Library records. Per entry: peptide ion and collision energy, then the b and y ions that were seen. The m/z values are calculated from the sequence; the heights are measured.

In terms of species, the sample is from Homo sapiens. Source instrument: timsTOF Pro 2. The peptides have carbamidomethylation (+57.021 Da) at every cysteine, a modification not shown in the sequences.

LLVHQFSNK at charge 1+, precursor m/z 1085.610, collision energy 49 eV
326.24|84 b3
623.31|50 y5
760.37|59 y6
859.44|100 y7
972.53|75 y8

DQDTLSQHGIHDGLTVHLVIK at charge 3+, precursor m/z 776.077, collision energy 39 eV
244.09|58 b2
260.20|35 y2
359.12|28 b3
359.27|18 y3
405.27|50 y7++
460.17|74 b4
472.35|33 y4
490.32|38 y9++
573.25|45 b5
609.41|23 y5
616.36|4 y11++
616.79|43 b11++
660.28|11 b6
674.30|32 b12++
701.41|55 y13++
702.81|50 b13++
708.48|35 y6
769.94|43 y14++
788.34|44 b7
809.52|65 y7
809.88|22 b15++
833.97|25 y15++
877.49|50 y16++
925.40|29 b8
934.03|22 y17++
979.63|20 y9
984.48|40 b18++
984.55|34 y18++
1034.02|36 b19++
1042.07|100 y19++
1094.66|45 y10
1095.51|22 b10
1231.72|20 y11
1232.57|19 b11
1401.82|33 y13

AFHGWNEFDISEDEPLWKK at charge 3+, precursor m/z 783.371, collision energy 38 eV
421.68|44 b7++
552.73|100 b9++
652.79|95 b11++
671.42|70 y5
717.31|65 b12++
800.47|53 y6
818.40|73 y13++
915.49|49 y7
1044.54|45 y8
1104.45|62 b9
1131.57|37 y9

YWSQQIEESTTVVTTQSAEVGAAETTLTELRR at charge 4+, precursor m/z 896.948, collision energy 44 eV
350.15|27 b2
437.18|10 b3
444.30|18 y3
495.29|15 y8++
565.24|12 b4
595.33|17 y10++
659.36|34 y12++
693.30|14 b5
708.89|18 y13++
773.42|24 y14++
806.38|18 b6
808.93|17 y15++
852.45|66 y16++
916.48|8 y17++
935.43|10 b7
967.00|36 y18++
989.57|7 y8
1017.53|100 y19++
1064.47|1 b8
1067.06|39 y20++
1116.60|21 y21++
1118.62|10 y9
1151.50|24 b9
1167.12|14 y22++
1217.64|17 y23++
1261.16|13 y24++
1317.71|7 y12
1325.68|10 y25++
1353.60|6 b11
1452.66|11 b12

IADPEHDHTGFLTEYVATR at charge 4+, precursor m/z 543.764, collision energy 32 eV
276.17|21 y2
300.16|40 b3
347.20|55 y3
446.27|74 y4
458.20|60 b8++
508.73|59 b9++
526.25|34 b5
537.24|66 b10++
609.34|100 y5
610.77|43 b11++
667.31|74 b12++
738.38|77 y6
778.34|38 b7
782.36|24 b14++
823.90|36 y14++
839.43|27 y7
952.51|23 y8
1073.46|23 b10
1156.60|37 y10
1333.62|23 b12

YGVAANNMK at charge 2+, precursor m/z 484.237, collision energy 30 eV
278.15|59 y2
462.23|38 b5
648.31|16 y6
690.32|100 b7
804.40|22 y8
821.36|41 b8